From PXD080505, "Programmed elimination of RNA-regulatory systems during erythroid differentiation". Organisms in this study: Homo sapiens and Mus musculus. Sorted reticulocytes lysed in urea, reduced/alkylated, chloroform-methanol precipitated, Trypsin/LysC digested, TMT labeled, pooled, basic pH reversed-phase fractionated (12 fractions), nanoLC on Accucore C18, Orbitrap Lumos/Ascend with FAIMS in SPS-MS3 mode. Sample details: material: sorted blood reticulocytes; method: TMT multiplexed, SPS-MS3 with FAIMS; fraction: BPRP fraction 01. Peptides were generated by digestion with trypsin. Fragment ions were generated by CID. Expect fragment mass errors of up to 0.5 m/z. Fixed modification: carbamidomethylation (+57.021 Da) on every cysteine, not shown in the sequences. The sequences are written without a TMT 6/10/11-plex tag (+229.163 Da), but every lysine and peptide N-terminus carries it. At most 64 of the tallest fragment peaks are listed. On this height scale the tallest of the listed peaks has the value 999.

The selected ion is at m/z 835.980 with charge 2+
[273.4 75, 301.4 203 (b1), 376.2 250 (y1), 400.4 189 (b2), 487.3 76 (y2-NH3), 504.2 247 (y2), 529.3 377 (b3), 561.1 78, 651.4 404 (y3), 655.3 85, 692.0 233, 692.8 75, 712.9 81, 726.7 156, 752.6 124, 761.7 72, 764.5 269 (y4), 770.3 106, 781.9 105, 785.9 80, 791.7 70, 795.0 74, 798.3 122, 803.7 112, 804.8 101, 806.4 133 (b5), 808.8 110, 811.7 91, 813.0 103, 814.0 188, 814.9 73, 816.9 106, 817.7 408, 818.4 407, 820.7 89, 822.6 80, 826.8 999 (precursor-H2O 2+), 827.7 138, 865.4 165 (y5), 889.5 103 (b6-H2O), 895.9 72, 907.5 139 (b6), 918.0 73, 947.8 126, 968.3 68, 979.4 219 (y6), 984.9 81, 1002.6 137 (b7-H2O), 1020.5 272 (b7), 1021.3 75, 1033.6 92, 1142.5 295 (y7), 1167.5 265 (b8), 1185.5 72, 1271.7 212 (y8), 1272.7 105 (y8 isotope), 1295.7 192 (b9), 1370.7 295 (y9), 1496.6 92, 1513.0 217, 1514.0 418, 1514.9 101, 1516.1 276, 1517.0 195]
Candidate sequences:
1. AVEYNTLFQK 99%
Chemical formula: C72[13C]8H125N15[15N]2O21
Bonds covered: 9 of 9
Protein match: AP-1 complex subunit gamma-like 2 (Ap1g2, O88512)
Protein positions: 564-573
Precursor neutral mass: 1669.945 Da
Order not fixed by the main ion series: none